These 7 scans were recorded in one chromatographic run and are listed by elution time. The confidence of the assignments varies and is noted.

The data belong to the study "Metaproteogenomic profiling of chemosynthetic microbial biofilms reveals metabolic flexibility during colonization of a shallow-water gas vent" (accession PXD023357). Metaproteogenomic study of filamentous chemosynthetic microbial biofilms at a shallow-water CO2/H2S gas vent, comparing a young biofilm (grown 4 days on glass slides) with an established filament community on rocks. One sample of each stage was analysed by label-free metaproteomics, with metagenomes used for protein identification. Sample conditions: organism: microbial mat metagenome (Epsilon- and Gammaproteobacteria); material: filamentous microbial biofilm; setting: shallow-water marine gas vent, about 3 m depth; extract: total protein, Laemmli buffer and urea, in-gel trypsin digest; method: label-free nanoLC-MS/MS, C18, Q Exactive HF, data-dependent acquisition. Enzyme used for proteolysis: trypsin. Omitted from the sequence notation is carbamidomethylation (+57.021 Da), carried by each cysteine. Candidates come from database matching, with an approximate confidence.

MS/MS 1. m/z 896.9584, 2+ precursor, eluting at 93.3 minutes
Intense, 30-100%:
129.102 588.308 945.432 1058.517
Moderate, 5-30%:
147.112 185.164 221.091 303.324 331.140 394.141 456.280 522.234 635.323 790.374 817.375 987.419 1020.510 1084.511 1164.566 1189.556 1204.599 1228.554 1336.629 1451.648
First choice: VIKDFMIQGGDPTGTGR via the M+1 peak 99%
Labelled peaks: a2 at 185.16, DFM internal at 394.14, b4 at 456.28, KDFM internal at 522.23, y6 at 588.31, y15^2+ at 790.37, y9 at 817.38, y10 at 945.43, y11 at 1058.52, y12 at 1189.56, b11 at 1204.60, y13 at 1336.63, y14 at 1451.65

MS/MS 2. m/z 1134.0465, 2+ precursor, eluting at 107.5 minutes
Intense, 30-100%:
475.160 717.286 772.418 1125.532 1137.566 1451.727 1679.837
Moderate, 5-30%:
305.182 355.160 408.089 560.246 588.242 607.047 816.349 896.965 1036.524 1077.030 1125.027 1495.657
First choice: N[Deamidated]GACAIEVADKTYTPQEISAK 85%
Labelled peaks: y3 at 305.18, PQE internal at 355.16, b5 at 475.16, a6 at 560.25, b6 at 588.24, b7 at 717.29, y7 at 772.42, b8 at 816.35, y16^2+ at 896.97, y9 at 1036.52, precursor-18^2+ at 1125.03, precursor-17^2+ at 1125.53, y10 at 1137.57, y13 at 1451.73, b14 at 1495.66, y15 at 1679.84

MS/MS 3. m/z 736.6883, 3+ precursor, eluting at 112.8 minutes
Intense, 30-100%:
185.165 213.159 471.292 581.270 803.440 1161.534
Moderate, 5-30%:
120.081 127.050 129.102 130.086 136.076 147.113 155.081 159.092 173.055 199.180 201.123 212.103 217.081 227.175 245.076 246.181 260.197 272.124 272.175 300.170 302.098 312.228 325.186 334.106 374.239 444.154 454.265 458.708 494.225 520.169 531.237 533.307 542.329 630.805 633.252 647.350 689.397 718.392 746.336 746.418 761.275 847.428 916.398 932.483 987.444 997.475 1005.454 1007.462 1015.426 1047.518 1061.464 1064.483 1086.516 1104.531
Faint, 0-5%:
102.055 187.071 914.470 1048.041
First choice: unidentified

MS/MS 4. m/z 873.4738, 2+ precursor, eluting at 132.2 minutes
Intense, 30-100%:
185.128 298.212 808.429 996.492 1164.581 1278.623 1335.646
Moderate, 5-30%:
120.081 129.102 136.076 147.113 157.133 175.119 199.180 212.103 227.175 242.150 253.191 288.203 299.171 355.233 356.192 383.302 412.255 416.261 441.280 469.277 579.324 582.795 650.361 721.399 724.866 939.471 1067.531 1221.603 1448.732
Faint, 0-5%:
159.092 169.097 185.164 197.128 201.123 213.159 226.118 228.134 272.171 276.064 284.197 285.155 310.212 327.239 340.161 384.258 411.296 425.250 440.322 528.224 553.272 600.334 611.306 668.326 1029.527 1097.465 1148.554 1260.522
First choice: no confident match

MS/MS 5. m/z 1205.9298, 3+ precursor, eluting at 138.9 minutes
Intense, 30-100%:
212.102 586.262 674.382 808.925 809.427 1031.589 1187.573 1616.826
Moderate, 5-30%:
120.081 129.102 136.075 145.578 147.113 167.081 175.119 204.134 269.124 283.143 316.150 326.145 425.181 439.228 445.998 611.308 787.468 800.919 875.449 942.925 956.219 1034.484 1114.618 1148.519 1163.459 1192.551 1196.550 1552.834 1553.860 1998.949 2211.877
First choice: YFNPVGAHASGTIGEDPNGIPNNLM[Oxidation]PFIAQTAVGK via the M+2 peak 55%
Labelled peaks: Imm-F at 120.08, y1-18 at 129.10, Imm-Y at 136.08, y1 at 147.11, y2 at 204.13, NP internal at 212.10, PNG internal at 269.12, a2 at 283.14, PNN internal at 326.15, b3 at 425.18, IPNN internal at 439.23, PNNLM[Oxidation] internal at 586.26, y7 at 674.38, y8 at 787.47, y15^2+ at 808.93, y15^2+ 13C at 809.43, b19^2+ at 942.93, y10 at 1031.59, y11-64 at 1114.62

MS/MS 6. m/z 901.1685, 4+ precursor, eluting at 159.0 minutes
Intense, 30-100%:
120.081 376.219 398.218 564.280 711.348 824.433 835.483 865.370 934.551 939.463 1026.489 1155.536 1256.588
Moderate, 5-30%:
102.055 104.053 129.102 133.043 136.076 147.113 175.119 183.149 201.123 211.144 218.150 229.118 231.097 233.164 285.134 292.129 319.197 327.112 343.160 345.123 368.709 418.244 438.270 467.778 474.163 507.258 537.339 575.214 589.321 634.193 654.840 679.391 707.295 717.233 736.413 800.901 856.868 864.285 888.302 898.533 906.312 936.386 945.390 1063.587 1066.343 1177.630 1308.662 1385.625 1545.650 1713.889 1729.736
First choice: no confident match

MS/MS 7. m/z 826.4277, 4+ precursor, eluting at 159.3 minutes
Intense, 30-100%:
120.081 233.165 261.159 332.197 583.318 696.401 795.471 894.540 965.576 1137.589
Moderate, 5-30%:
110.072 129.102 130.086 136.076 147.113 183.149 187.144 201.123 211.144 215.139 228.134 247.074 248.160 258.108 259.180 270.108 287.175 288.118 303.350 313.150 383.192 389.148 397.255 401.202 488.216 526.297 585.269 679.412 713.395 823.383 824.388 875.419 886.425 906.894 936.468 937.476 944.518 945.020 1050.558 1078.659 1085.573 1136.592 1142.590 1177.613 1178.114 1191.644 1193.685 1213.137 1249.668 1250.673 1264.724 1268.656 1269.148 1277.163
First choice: FLAADMVQAANSGHPGAPMGLADIAVVLGEHLK via the M+2 peak 98%
Labelled peaks: Imm-H at 110.07, Imm-F at 120.08, y1-18 at 129.10, y1-17 at 130.09, y1 at 147.11, VQ internal at 228.13, a2 at 233.17, DM internal at 247.07, AAD internal at 258.11, b2 at 261.16, b3 at 332.20, AADM internal at 389.15, y3 at 397.26, y4 at 526.30, y5 at 583.32, PMGLAD internal at 585.27, y6 at 696.40, y7 at 795.47, y8 at 894.54, y19^2+ at 944.52, y19^2+ 13C at 945.02, y9 at 965.58, y10 at 1078.66, y24^2+ at 1177.61, y24^2+ 13C at 1178.11, y11 at 1193.69, y25^2+ at 1213.14, y12 at 1264.72, y26-17^2+ at 1268.66, y26-17^2+ 13C at 1269.15, y26^2+ at 1277.16